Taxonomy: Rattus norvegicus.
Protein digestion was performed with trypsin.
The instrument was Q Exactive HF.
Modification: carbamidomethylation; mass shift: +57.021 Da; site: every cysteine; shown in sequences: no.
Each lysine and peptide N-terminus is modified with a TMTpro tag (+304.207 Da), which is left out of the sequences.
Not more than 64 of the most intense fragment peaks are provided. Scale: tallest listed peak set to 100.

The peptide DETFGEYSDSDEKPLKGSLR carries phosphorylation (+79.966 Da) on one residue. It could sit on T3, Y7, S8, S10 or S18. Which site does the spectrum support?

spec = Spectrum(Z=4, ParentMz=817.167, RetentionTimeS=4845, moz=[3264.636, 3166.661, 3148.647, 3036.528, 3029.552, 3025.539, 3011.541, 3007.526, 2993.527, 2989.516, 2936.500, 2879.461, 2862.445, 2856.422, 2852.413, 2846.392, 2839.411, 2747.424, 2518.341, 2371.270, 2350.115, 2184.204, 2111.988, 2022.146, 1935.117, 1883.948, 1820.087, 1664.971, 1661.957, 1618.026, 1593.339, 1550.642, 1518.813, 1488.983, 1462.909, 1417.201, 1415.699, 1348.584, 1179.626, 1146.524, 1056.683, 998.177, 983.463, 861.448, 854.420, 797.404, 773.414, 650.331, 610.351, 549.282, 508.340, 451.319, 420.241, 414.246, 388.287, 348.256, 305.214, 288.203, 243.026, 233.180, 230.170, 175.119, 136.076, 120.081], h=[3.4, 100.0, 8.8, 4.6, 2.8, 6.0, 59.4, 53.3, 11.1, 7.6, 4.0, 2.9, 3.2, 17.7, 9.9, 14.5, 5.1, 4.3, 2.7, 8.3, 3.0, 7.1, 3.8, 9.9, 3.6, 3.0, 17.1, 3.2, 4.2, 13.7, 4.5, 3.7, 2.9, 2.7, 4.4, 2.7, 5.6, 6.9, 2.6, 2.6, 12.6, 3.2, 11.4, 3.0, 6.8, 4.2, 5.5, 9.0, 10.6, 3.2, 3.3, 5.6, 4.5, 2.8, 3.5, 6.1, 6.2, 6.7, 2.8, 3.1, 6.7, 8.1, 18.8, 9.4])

Ion evidence (b11 at 1550.642 and b13 at 2111.988) fits S18, not S10. Fits S18, not S8: b9 at 1348.584, b11 at 1550.642 and b13 at 2111.988. Ion evidence (b9 at 1348.584, b11 at 1550.642 and b13 at 2111.988) fits S18, not Y7. The site is S18, and the peptide is written DETFGEYSDSDEKPLKGS[Phospho]LR.

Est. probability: 0.99
Explained peaks: 175.119 [y1]; 288.203 [y2]; 2846.392 [y19]; 420.241 [b1]; 549.282 [b2]; 650.331 [b3]; 797.404 [b4]; 854.420 [b5]; 983.463 [b6]; 1146.524 [b7]; 1348.584 [b9]; 1550.642 [b11]; 2111.988 [b13]; 414.246 [y4-H3PO4]; 1056.683 [y7-H3PO4]; 1488.983 [y8-H3PO4]; 1618.026 [y9-H3PO4]; 1820.087 [y11-H3PO4]; 1935.117 [y12-H3PO4]; 2022.146 [y13-H3PO4]; 2371.270 [y16-H3PO4]; 2518.341 [y17-H3PO4]; 2993.527 [b19-H3PO4]; 120.081 [immonium F]; 136.076 [immonium Y]; 305.214 [cleaved tag]